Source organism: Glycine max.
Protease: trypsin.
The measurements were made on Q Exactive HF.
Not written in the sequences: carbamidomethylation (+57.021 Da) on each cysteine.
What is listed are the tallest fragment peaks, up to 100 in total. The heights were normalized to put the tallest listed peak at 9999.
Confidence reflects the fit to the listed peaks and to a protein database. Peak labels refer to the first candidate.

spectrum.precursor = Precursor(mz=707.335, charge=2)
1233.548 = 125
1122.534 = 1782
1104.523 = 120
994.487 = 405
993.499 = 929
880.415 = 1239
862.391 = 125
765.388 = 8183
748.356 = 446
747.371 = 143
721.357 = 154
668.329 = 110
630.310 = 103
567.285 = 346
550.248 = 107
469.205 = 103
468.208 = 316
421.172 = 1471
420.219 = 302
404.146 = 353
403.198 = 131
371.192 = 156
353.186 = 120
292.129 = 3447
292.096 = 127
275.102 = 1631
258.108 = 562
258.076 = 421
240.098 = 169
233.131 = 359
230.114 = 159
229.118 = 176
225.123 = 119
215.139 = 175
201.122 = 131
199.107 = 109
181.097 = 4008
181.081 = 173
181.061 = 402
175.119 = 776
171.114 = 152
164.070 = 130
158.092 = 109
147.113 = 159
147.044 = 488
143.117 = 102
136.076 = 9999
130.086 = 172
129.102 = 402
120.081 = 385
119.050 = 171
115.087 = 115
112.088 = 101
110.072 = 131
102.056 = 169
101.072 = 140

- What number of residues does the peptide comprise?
  The peptide is 12 residues long.

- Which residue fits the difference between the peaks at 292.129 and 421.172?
  gap=129.043; residue=glutamate (E); residue mass=129.043

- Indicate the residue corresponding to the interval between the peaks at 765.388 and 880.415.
  The residue matching the gap of 115.027 is aspartate (D), residue mass 115.027.

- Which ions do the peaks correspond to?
  175.119 y1
420.219 y4
567.285 y5
668.329 y6
765.388 y7
880.415 y8
993.499 y9
1122.534 y10
292.129 b2
421.172 b3
158.092 y1-NH3
747.371 y7-H2O
748.356 y7-NH3
1104.523 y10-H2O
275.102 b2-NH3
404.146 b3-NH3
171.114 internal-PT-CO
181.097 internal-PT-H2O
199.107 internal-PT
201.122 internal-LD-CO
229.118 internal-LD
230.114 internal-QE-CO
240.098 internal-QE-H2O
258.108 internal-QE
371.192 internal-QEL
101.072 imm. Q
102.056 imm. E
112.088 imm. R-NH3
120.081 imm. F
136.076 imm. Y

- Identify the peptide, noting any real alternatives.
  * YQELDPTFSGTR (firm)

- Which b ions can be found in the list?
  b2 and b3.

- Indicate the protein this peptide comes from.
  Alpha-SNAP protein (C6TA16), residues 219 to 230 (not unique: other genes encoding it, 4).

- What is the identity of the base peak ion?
  The identity of the m/z 136.076 peak is imm. Y: the immonium ion of tyrosine.

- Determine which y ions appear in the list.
  y1, y4, y5, y6, y7, y8, y9 and y10.